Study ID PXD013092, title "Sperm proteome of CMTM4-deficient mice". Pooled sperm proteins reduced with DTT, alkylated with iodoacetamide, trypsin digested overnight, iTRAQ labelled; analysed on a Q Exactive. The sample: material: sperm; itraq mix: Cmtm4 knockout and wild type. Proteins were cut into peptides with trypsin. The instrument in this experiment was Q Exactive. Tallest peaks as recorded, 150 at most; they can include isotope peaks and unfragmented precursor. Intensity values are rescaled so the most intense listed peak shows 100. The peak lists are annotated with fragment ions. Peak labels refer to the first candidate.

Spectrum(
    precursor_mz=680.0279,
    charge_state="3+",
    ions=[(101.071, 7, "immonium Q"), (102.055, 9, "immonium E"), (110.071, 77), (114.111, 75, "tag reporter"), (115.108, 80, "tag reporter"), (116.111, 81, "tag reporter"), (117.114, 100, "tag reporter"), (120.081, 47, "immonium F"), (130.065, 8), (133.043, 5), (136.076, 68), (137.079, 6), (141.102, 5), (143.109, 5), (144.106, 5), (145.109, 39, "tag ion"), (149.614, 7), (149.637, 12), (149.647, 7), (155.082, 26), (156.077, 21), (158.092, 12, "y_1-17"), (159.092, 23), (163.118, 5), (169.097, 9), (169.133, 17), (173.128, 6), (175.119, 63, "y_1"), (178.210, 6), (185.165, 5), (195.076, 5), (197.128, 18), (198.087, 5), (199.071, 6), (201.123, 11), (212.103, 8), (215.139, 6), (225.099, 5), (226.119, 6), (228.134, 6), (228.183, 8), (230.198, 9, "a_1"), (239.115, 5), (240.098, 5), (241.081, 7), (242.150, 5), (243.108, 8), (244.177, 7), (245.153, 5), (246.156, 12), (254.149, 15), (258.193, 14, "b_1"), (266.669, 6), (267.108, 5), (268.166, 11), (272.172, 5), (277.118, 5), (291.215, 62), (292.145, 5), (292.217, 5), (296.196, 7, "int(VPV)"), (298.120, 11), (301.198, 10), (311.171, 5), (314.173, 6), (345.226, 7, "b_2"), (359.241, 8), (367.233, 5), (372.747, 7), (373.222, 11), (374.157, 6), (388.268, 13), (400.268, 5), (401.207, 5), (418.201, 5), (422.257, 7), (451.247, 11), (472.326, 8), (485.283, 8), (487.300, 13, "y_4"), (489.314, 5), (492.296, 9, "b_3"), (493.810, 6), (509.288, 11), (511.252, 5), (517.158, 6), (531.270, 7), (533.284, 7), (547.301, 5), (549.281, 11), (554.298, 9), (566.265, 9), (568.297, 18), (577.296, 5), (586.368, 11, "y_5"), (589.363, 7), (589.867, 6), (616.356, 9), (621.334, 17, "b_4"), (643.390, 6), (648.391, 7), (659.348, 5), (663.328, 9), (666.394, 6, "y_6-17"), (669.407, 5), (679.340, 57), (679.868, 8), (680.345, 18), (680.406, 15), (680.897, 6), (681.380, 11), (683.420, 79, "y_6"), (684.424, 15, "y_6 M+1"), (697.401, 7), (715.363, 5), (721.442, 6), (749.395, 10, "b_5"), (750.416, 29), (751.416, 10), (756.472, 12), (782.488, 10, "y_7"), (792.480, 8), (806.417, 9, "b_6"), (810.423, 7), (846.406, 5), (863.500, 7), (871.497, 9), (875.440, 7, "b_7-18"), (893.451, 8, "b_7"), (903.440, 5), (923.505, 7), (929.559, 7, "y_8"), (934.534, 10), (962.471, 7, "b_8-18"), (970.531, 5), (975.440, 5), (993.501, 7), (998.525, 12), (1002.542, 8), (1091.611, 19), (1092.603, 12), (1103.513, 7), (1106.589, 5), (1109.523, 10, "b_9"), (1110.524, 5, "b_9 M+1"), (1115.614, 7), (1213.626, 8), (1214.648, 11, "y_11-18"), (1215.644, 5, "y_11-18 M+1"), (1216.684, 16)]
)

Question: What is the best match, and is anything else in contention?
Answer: {"[+144.1021]-LSFEQGSSEFVPVVVNR": "99%"}

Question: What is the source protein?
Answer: Intraflagellar transport protein 122 homolog (Ift122, Q6NWV3), residues 1095 to 1111.

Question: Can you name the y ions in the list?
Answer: y1, y4, y5, y6, y7 and y8.

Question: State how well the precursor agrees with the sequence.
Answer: The calculated m/z is 680.0290, so the error is -1.7 ppm.